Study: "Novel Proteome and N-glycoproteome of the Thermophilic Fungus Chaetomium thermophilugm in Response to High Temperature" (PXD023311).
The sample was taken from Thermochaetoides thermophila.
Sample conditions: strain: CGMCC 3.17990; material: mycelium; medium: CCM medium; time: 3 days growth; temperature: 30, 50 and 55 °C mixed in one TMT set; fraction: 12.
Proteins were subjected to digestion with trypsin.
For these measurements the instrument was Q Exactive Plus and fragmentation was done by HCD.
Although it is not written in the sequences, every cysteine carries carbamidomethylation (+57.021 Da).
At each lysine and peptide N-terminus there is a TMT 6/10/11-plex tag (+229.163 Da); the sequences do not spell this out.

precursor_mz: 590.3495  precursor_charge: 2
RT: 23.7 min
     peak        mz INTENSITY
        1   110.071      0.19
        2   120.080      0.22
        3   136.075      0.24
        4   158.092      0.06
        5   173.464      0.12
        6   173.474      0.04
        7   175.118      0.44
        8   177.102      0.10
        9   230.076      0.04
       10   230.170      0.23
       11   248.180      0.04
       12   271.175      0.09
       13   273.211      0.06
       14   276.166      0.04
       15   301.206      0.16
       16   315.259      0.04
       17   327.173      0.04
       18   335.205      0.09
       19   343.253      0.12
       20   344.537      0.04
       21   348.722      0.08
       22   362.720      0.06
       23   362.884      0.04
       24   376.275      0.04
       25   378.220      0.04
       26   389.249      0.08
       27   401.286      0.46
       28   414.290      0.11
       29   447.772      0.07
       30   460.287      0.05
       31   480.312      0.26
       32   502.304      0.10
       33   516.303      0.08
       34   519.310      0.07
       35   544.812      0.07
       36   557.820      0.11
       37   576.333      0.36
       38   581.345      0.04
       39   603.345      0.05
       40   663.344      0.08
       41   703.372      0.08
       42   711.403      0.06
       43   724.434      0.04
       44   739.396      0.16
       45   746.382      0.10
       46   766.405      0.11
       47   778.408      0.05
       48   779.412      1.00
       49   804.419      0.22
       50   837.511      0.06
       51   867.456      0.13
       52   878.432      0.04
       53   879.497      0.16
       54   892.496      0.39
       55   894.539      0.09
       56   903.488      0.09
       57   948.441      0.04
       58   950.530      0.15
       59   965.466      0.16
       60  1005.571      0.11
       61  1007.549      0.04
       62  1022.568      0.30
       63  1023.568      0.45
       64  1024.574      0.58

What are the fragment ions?
175.118: y1 +R; 401.286: y3 +II; 603.345: y5 +SD; 766.405: y6 +Y; 879.497: y7 +L; 301.206: b1 +A; 414.290: b2 +L; 779.412: b5 +YSD; 892.496: b6 +I; 1005.571: b7 +I; 158.092: y1-NH3; 271.175: y2-NH3; 273.211: a1; 581.345: prec-H2O++; 136.075: imm Y; 230.170: tag ion

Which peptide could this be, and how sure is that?
ALYSDIIR (prob. 99%)
Further peaks fit a co-eluting peptide: AFAGYQVTNELATR/3 at m/z 590.65, with 276.166: y2; 460.287: y4; 519.310: b3; 576.333: b4; 703.372: y6; 739.396: b5; 804.419: y7; 867.456: b6; 903.488: y8